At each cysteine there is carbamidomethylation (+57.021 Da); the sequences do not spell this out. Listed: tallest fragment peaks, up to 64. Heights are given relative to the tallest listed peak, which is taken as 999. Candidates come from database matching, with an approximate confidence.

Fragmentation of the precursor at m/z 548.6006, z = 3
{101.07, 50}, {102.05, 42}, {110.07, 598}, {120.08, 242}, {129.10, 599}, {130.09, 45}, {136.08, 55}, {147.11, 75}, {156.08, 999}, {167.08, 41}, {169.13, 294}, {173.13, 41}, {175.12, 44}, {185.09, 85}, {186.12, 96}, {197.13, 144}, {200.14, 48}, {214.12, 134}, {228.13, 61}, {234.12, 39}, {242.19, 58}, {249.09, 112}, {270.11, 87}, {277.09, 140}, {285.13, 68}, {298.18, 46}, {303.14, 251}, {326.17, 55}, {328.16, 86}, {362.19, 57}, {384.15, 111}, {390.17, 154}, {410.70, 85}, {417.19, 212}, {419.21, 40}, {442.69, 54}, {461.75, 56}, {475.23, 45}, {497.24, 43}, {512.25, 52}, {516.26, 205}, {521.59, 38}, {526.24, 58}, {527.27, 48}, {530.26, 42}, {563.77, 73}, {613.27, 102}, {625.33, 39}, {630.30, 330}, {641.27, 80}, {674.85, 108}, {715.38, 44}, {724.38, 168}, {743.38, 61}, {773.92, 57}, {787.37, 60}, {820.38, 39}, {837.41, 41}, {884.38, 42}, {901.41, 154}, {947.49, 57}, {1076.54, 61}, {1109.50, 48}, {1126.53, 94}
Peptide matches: {"M[Oxidation]ELKPGDNLNVNFH": 0.99}
Elemental formula: C71H110N20O23S
Mass error: +1.6 ppm
Intensity explained: 65%
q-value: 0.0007
Protein match: Complement C3 (C3, P01027)
Location: 463-476
Protein's organism: Mus musculus
Peptide ends: one end was not made by the enzyme
Order not fixed by the main ion series: M1-E2, P5-D7
Peak labels:
156.08 y1 +H
303.14 y2 +F
417.19 y3 +N
516.26 y4 +V
630.30 y5 +N
743.38 y6 +L
1126.53 y10
563.77 y10 2+
277.09 b2 +M[Oxidation]E
390.17 b3 +L
787.37 b7
901.41 b8 +N
285.13 y2-H2O
613.27 y5-NH3
1109.50 y10-NH3
326.17 b3-CH4SO
328.16 b6-NH3 2+
837.41 b8-CH4SO
884.38 b8-NH3
442.69 b8-NH3 2+
249.09 a2
527.27 prec-CH4SO 3+
186.12 internal NV-CO
200.14 internal NL-CO
214.12 internal NV
228.13 internal NL
242.19 internal LK
270.11 internal PGD
384.15 internal PGDN
475.23 internal NVNF
497.24 internal PGDNL
102.05 immonium E
110.07 immonium H
120.08 immonium F

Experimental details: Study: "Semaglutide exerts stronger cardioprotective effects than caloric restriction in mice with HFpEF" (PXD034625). The sample was prepared from Mus musculus. Sample conditions: material: blood plasma. The protease here was trypsin. How were the ions fragmented? By HCD.